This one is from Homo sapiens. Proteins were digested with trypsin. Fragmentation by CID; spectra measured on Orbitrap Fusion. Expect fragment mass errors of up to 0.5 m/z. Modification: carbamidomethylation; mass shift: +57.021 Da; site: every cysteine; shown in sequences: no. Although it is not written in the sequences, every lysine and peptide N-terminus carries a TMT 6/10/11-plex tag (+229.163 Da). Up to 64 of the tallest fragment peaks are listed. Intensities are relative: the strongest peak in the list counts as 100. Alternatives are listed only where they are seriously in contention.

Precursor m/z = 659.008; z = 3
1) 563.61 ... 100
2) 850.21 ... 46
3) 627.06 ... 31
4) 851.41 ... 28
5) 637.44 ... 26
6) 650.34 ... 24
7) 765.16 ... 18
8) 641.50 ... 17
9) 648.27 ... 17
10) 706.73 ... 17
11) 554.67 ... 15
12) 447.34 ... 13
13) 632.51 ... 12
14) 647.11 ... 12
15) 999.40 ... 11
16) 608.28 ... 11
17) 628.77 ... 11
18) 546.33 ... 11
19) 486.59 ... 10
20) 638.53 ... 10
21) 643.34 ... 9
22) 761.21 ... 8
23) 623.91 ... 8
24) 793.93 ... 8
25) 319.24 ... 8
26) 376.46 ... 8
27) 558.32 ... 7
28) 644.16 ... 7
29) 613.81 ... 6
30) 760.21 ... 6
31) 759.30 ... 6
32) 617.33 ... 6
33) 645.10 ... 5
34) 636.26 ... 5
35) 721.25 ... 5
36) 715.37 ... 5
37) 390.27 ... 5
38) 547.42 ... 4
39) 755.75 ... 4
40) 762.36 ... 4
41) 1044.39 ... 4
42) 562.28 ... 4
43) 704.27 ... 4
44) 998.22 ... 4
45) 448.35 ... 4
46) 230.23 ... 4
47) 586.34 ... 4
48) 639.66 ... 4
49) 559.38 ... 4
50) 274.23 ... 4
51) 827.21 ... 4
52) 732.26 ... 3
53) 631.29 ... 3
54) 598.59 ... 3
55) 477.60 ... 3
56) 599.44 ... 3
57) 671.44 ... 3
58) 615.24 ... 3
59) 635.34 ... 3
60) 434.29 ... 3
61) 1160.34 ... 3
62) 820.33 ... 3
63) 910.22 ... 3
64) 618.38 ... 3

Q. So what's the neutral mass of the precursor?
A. 1974.002 Da, which is the difference m/z − 1.00728 multiplied by 3.

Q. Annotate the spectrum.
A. {"390.27": "y3", "447.34": "y4", "448.35": "y4 iso1", "486.59": "y10^2+", "546.33": "y5", "547.42": "y5 iso1", "563.61": "y12^2+", "608.28": "b9^2+", "617.33": "y6", "618.38": "y6 iso1", "650.34": "b3", "715.37": "b12^2+", "721.25": "b4", "761.21": "y8", "762.36": "y8 iso1", "765.16": "b13^2+", "850.21": "b5", "851.41": "b5 iso1"}

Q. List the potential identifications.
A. {"YQEAEPGPLGSAVGSQR": 0.99}

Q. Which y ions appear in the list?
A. y3, y4, y5, y6, y8, y10 and y12.

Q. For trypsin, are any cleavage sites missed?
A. Zero missed sites.

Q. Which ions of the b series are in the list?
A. b3, b4, b5, b9, b12 and b13.

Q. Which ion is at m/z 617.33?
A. At m/z 617.33 the ion is y6, which denotes the last 6 residues (AVGSQR), charge 1+.